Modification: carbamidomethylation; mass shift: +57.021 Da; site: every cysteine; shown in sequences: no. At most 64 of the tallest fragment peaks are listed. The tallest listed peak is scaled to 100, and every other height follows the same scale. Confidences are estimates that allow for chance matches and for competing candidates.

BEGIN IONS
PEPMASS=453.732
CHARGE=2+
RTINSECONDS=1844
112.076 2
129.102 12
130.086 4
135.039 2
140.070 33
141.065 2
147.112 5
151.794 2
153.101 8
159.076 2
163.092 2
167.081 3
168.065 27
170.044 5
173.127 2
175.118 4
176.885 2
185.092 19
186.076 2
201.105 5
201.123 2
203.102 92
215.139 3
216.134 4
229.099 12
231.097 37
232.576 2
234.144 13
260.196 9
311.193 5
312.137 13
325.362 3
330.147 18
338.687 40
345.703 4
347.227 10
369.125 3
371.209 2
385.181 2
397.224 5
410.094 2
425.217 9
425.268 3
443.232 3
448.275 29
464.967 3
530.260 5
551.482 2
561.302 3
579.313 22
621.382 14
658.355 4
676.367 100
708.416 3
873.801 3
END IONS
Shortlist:
#1 TEPMTLSK, probability 99%
PTMs: none | Chemical formula: C38H67N9O14S | Matched intensity: 70% | Protein: Docking protein 6 (DOK6, Q6PKX4) | Protein's organism: Homo sapiens | Order not fixed by the main ion series: T1-E2
Annotation: 147.11 [y1]; 234.14 [y2]; 347.23 [y3]; 448.28 [y4]; 579.31 [y5]; 676.37 [y6]; 338.69 [y6^2]; 231.10 [b2]; 129.10 [y1-H2O]; 130.09 [y1-NH3]; 216.13 [y2-H2O]; 561.30 [y5-H2O]; 658.36 [y6-H2O]; 203.10 [a2]; 173.13 [internal LS-CO]; 201.11 [internal PM-CO]; 201.12 [internal LS]; 215.14 [internal TL]; 229.10 [internal PM]; 312.14 [internal PMT-H2O]; 330.15 [internal PMT]; 443.23 [internal PMTL]; 530.26 [internal PMTLS]

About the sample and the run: Origin (species): Homo sapiens. The method of fragmentation was HCD.